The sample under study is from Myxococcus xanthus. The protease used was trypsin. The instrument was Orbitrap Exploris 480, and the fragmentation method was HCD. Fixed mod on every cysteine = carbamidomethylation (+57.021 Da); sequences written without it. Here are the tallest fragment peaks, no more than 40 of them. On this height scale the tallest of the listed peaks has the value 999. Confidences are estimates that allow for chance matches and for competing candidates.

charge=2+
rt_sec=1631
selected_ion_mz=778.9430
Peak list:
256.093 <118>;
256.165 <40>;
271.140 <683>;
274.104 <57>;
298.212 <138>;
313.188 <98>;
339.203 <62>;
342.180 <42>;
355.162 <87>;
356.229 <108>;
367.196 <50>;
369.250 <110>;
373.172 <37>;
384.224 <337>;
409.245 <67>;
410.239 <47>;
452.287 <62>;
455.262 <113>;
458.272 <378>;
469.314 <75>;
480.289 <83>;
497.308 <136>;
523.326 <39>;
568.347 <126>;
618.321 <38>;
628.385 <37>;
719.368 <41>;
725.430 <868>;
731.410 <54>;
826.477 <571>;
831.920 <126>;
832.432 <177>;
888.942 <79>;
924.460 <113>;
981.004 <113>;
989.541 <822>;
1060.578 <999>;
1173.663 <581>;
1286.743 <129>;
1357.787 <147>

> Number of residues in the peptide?
Its length is 15 residues.

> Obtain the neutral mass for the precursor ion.
Applying (m/z − 1.00728) × 2 yields 1555.871 Da.

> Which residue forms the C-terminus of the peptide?
R (arginine).

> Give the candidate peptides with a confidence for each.
AQALLAYTPGIPVSR
Probability correct: 0.99
Other candidates: none in contention

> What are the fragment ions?
458.272 [y4] | 725.430 [y7] | 826.477 [y8] | 989.541 [y9] | 1060.578 [y10] | 1173.663 [y11] | 1286.743 [y12] | 1357.787 [y13] | 271.140 [b3] | 384.224 [b4] | 497.308 [b5] | 568.347 [b6] | 731.410 [b7] | 367.196 [b4-NH3] | 356.229 [a4] | 469.314 [a5] | 298.212 [int(ALL)] | 313.188 [int(QAL)] | 369.250 [int(ALLA)]

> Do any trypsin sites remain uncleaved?
Count: 0.

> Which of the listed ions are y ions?
y4, y7, y8, y9, y10, y11, y12 and y13.

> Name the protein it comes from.
histidine kinase (MXAN_0612, Q1DEP3), residues 104 to 118.

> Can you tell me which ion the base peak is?
Peak at m/z 1060.578, assigned y10: the last 10 residues (AYTPGIPVSR), charge 1+.